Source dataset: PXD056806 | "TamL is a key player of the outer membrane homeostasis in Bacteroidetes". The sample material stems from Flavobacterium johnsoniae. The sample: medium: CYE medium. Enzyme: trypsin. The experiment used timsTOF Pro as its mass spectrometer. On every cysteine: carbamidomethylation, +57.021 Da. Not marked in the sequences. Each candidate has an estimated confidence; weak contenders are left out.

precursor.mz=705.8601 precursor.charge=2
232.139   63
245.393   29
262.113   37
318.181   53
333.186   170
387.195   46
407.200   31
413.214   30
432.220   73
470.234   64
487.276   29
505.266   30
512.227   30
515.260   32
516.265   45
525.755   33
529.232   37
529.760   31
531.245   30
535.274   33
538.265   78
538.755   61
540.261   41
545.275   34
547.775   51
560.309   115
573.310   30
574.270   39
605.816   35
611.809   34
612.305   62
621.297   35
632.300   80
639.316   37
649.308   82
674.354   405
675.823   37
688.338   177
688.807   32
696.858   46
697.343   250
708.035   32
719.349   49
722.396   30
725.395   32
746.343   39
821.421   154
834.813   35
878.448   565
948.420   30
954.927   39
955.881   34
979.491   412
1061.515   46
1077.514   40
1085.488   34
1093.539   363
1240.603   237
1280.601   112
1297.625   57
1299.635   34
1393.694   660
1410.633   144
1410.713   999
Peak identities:
y2 232.139
b3 318.181
y3 333.186
b4 432.220
b5-H2O 515.260
y10-H2O(2+) 538.265
y10-NH3(2+) 538.755
y5 560.309
y11-H2O(2+) 611.809
y12(2+) 649.308
y6 674.354
precursor-H2O(2+) 696.858
precursor-NH3(2+) 697.343
b7-H2O 719.349
y7 821.421
y8 878.448
b9-NH3 948.420
y9 979.491
b10-NH3 1061.515
y10 1093.539
y11 1240.603
y12-NH3 1280.601
y12 1297.625
precursor 1410.713
Candidate: IGFNTGFNNLTGR
Confidence: 99%
Calculated monoisotopic mass: 1409.7052 Da; Precursor error: +0.3 ppm; Matched intensity: 65%; Protein match: Hydrophobe/amphiphile efflux-1 (HAE1) family protein (SAMN05444388_104359, A0A1M5MZ37); Protein positions: 519-531; Taxon: Flavobacterium johnsoniae; Cleavage: one end was not made by the enzyme; Residues whose order the peaks leave open: N9-L10, G12-R13